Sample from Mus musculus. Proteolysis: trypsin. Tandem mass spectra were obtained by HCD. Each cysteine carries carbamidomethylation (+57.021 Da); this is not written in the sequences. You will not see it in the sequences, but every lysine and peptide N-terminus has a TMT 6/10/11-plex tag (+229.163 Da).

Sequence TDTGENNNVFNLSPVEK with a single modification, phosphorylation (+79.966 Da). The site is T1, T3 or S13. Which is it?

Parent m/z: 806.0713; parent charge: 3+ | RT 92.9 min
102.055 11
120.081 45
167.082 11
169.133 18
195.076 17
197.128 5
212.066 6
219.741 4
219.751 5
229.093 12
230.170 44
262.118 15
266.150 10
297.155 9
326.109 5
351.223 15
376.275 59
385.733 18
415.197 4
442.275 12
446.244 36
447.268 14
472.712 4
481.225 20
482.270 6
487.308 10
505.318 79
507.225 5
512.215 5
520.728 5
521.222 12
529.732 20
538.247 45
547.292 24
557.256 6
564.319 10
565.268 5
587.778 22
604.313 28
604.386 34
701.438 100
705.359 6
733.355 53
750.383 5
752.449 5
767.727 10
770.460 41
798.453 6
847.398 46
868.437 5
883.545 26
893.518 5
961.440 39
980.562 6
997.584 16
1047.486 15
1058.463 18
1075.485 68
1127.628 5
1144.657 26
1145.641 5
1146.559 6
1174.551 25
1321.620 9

The ions b5 at 733.355, b6 at 847.398 and b8 at 1075.485 fit S13 and not T3. Checked against b5 at 733.355, b6 at 847.398 and b8 at 1075.485: S13 fits, no fit for T1. Modified at S13: TDTGENNNVFNLS(+79.97)PVEK.

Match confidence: good, 90%
Fragment ions:
E immonium: 102.055
F immonium: 120.081
internal PV-CO: 169.133
internal PV: 197.128
internal NN: 229.093
cleaved tag: 230.170
internal FN: 262.118
y4(2+): 351.223
y1: 376.275
y5-H3PO4(2+): 385.733
y6-H3PO4(2+): 442.275
b2: 446.244
y2-H2O: 487.308
y2: 505.318
b3: 547.292
b4: 604.313
y3: 604.386
y4: 701.438
a5: 705.359
b5: 733.355
y5-H3PO4: 770.460
b6: 847.398
y5: 868.437
y6-H3PO4: 883.545
b7: 961.440
y7-H3PO4: 997.584
a8: 1047.486
b8-NH3: 1058.463
b8: 1075.485
y8-H3PO4: 1144.657
a9: 1146.559
b9: 1174.551
b10: 1321.620